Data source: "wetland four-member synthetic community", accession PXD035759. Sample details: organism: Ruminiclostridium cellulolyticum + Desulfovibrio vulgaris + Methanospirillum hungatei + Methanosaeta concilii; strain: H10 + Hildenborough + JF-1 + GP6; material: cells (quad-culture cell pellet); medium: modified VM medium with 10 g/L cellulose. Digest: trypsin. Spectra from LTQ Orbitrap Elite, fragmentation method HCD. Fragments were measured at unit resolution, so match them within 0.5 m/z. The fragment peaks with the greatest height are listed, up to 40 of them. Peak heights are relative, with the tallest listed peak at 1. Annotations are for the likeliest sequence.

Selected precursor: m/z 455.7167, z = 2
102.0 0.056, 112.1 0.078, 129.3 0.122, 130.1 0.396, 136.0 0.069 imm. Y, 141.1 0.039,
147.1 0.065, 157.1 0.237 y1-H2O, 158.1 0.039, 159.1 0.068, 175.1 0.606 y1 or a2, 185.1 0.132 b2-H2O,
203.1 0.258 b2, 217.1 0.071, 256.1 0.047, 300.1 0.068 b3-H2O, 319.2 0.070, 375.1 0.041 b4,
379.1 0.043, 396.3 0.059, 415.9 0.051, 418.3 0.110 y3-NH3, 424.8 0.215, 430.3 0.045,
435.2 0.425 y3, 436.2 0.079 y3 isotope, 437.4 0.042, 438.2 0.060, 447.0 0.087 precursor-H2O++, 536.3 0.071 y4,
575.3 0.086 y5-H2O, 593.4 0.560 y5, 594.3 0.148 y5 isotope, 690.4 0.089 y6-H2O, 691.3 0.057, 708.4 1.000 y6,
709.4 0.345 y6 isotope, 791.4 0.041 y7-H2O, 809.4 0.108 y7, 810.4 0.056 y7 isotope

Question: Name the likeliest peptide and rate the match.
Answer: TTDGTPYR
Confidence in the match: very strong